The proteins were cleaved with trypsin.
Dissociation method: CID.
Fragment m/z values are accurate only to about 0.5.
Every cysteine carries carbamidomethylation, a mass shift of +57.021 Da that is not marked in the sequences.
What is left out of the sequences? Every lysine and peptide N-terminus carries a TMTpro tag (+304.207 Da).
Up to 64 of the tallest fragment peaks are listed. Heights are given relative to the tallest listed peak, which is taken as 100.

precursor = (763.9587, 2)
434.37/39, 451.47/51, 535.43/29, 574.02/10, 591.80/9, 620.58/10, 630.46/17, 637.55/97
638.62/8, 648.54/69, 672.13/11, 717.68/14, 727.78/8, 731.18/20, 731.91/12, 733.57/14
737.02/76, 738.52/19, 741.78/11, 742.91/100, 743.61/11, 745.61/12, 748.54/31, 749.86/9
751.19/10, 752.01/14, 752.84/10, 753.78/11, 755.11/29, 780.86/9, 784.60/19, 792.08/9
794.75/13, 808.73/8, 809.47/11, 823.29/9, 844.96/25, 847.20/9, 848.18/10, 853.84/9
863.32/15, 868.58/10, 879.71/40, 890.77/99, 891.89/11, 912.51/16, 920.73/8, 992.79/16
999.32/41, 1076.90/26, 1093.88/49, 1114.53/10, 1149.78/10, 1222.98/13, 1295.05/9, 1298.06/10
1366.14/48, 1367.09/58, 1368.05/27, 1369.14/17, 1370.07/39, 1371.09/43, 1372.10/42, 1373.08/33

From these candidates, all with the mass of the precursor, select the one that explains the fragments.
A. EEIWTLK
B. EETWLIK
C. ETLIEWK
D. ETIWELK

Choice C (ETLIEWK). b and y ion matches: 4 for A, 5 for B, 10 for C and 8 for D.

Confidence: 0.95
Assignments: 451.47 [y1+]; 637.55 [y2+]; 879.71 [y4+]; 992.79 [y5+]; 1093.88 [y6+]; 434.37 [b1+]; 535.43 [b2+]; 648.54 [b3+]; 890.77 [b5+]; 748.54 [y3-H2O+]; 630.46 [b3-H2O+]; 743.61 [b4-H2O+]; 620.58 [a3+ or y2-NH3+]; 755.11 [precursor-H2O++]; 638.62 [y2+ M+1]; 891.89 [b5+ M+1]